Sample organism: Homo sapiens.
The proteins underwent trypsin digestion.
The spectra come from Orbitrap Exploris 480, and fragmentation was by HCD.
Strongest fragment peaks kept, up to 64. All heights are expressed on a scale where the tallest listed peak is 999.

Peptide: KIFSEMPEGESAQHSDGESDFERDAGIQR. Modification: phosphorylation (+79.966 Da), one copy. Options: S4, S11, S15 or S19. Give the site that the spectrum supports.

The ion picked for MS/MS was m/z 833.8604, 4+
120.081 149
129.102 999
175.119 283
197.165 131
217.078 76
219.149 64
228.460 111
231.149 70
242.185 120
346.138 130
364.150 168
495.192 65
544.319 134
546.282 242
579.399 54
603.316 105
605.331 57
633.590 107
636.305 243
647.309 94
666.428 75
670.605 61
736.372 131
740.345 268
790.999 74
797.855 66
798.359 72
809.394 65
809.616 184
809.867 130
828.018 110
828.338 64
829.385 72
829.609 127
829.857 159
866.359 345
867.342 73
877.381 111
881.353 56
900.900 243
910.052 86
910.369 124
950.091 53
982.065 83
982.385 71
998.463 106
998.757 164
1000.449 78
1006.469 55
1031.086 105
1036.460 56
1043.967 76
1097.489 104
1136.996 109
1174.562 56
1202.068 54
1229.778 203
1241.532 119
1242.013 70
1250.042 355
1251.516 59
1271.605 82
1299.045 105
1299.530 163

The site turns out to be S15: KIFSEMPEGESAQHS[Phospho]DGESDFERDAGIQR. Agreement with y16+++ at 633.590 and y15++ at 881.353 is found for S15 but not for S11. Take y11++ at 647.309, y13++ at 740.345 and y14++ at 797.855: this evidence fits S15 and not S19. Compatible with y16+++ at 633.590, b6 at 736.372 and y23+++ at 866.359: S15. Not compatible: S4.

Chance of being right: 98%
Fragment matches: 175.119 [y1], 544.319 [y5], 546.282 [y9++], 647.309 [y11++], 740.345 [y13++], 797.855 [y14++], 881.353 [y15++], 633.590 [y16+++], 790.999 [y21+++], 1299.045 [y23++], 866.359 [y23+++], 910.052 [y24+++], 982.065 [y26+++], 1031.086 [y27+++], 242.185 [b2], 605.331 [b5], 736.372 [b6], 900.900 [y16-H3PO4++], 1000.449 [y18-H3PO4++], 1043.967 [y19-H3PO4++], 1136.996 [y21-H3PO4++], 1242.013 [y22-NH3++], 1250.042 [y23-H3PO4++], 829.609 [precursor-NH3++++], 346.138 [internal-FSE-H2O], 364.150 [internal-FSE], 495.192 [internal-FSEM], 120.081 [F immonium], 798.359 [y14++ iso1], 829.857 [precursor-NH3++++ iso1]